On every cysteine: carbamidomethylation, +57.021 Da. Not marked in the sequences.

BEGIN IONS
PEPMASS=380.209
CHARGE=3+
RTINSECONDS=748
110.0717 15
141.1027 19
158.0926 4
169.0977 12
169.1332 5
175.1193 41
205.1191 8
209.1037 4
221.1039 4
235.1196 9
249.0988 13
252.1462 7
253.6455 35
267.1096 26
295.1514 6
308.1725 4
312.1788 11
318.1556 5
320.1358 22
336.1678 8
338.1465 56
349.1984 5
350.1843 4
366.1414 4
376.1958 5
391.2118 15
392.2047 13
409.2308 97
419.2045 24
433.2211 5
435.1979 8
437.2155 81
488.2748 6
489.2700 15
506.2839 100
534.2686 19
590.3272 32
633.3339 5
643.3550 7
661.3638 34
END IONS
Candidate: EHAVPVPPHR - high, 99%
Modified residues: none
Monoisotopic mass: 1137.6043 Da
Matched intensity: 76%
Cleavages seen: 8 of 9
Identified fragments:
H immonium	110.07
y1-NH3	158.09
y1	175.12
y3^2	205.12
internal HA	209.10
internal PH	235.12
b2-H2O	249.10
y4^2	253.65
b2	267.11
y2-NH3	295.15
internal HAV	308.17
y2	312.18
b3-H2O	320.14
b3	338.15
y3-NH3	392.20
y3	409.23
b4-H2O	419.20
b4	437.22
y4-H2O	488.27
y4	506.28
b5	534.27
b6	633.33

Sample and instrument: The biological material was derived from Homo sapiens. Conditions of this sample: material: sperm; extract: acid-extracted protamines, gel bands of protamine 1 and 2. The sample was digested using trypsin. MS used: Orbitrap Fusion Lumos.